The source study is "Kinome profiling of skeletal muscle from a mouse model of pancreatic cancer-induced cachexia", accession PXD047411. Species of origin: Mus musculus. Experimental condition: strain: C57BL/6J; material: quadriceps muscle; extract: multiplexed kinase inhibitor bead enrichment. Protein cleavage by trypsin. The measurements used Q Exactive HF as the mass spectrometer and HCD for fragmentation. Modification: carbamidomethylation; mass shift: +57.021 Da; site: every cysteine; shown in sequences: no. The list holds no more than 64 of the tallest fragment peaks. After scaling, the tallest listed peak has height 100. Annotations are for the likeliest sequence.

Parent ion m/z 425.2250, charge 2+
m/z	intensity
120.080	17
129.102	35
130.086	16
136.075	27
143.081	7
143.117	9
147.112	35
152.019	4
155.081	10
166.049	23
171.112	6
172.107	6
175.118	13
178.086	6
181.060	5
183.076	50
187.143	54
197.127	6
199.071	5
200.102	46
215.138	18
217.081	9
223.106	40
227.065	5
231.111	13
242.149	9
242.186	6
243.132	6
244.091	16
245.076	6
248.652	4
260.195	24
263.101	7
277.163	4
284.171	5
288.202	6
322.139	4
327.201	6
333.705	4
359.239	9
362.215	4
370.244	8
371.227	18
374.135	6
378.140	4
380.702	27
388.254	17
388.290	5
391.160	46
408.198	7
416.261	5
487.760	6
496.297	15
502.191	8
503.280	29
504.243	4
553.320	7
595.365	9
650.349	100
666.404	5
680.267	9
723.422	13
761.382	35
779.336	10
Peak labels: y1 +K at 147.112; y2 +L at 260.195; y3 +Q at 388.254; y4 +D at 503.280; y5 +F at 650.349; b2 +AQ at 200.102; y1-H2O at 129.102; y1-NH3 at 130.086; y2-H2O at 242.186; y3-H2O at 370.244; y3-NH3 at 371.227; y6-NH3 at 761.382; y6-H2O^2 at 380.702; b2-NH3 at 183.076; a2 at 172.107; internal QL at 242.149; internal DQ at 244.091; internal FD at 263.101; internal QFD at 391.160; internal FDQL at 504.243; immonium F at 120.080
Leading candidate: AQFDQLK - firm, 99%
Mods: none
Chemical formula: C38H60N10O12
Calculated monoisotopic mass: 848.4392 Da
Error: -4.4 ppm
Matched intensity: 56%
Bonds covered: 5 of 6
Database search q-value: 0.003
Stretches of unproven order: A1-Q2